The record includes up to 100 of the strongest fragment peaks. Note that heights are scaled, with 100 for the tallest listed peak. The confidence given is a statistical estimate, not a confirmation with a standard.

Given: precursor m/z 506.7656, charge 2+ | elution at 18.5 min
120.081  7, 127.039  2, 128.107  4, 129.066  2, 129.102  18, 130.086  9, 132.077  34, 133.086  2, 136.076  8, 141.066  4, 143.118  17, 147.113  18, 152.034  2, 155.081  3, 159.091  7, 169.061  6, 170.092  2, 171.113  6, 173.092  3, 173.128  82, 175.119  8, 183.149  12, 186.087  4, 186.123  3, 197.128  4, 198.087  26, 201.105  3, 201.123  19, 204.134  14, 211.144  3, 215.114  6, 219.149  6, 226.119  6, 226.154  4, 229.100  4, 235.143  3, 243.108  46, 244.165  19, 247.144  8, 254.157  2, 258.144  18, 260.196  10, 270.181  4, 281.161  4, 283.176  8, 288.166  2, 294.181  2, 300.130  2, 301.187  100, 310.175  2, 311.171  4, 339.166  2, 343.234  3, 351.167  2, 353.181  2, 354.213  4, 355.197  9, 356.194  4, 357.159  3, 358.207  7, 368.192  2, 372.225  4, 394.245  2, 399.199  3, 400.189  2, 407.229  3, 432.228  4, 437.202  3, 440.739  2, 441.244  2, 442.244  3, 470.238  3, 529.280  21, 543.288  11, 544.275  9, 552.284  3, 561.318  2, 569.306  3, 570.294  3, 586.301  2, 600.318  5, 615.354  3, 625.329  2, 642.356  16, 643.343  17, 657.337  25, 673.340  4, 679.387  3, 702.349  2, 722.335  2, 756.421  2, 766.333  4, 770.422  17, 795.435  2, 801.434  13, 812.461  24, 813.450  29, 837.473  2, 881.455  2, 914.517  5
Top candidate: [Carbamidomethyl]-GQIGAPMPGK [70%]
Observed mass: 1011.517 Da
Identified fragments:
m/z 301.187: y3
m/z 243.108: b2
m/z 657.337: y7
m/z 529.280: y5
m/z 129.102: y1-H2O
m/z 147.113: y1
m/z 770.422: y8
m/z 204.134: y2
m/z 130.086: y1-NH3
m/z 283.176: y3-H2O
m/z 215.114: a2
m/z 226.119: GAP internal
m/z 600.318: y6
m/z 356.194: b3
m/z 432.228: y4
m/z 186.123: y2-H2O
m/z 357.159: GAPM internal
m/z 881.455: y9-NH3
m/z 339.166: b3-NH3

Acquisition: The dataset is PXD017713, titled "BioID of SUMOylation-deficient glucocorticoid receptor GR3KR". Sample source (organism): Homo sapiens. The enzyme used for digestion was trypsin. Measured on LTQ Orbitrap Elite (HCD).